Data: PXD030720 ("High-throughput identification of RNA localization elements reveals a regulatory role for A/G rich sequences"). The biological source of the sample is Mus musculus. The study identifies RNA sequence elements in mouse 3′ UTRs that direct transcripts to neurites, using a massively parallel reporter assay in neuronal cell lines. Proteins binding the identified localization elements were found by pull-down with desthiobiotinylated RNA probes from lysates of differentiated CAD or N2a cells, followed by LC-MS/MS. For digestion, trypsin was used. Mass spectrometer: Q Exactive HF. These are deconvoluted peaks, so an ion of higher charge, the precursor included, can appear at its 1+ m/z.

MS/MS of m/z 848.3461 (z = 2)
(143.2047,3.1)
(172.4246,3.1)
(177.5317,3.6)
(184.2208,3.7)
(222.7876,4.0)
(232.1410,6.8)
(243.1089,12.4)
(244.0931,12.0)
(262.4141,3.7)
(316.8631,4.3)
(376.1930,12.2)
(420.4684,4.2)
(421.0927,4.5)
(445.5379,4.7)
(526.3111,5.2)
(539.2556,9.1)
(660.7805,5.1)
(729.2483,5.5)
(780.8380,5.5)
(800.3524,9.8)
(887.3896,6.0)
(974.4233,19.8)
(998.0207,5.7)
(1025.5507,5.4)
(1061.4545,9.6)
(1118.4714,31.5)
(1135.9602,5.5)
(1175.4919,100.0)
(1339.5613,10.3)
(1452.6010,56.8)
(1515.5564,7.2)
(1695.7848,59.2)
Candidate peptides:
* NEEMEVMEVEDEGR	60%
Observed mass: 1694.678 Da
Peaks accounted for:
(143.2047,3.1) [unassigned]
(172.4246,3.1) [unassigned]
(177.5317,3.6) [unassigned]
(184.2208,3.7) [unassigned]
(222.7876,4.0) [unassigned]
(232.1410,6.8) [y2]
(243.1089,12.4) [unassigned]
(244.0931,12.0) [b2]
(262.4141,3.7) [unassigned]
(316.8631,4.3) [unassigned]
(376.1930,12.2) [unassigned]
(420.4684,4.2) [unassigned]
(421.0927,4.5) [unassigned]
(445.5379,4.7) [unassigned]
(526.3111,5.2) [unassigned]
(539.2556,9.1) [unassigned]
(660.7805,5.1) [unassigned]
(729.2483,5.5) [unassigned]
(780.8380,5.5) [unassigned]
(800.3524,9.8) [unassigned]
(887.3896,6.0) [unassigned]
(974.4233,19.8) [unassigned]
(998.0207,5.7) [unassigned]
(1025.5507,5.4) [unassigned]
(1061.4545,9.6) [unassigned]
(1118.4714,31.5) [unassigned]
(1135.9602,5.5) [unassigned]
(1175.4919,100.0) [y10-NH3]
(1339.5613,10.3) [unassigned]
(1452.6010,56.8) [y12]
(1515.5564,7.2) [unassigned]
(1695.7848,59.2) [unassigned]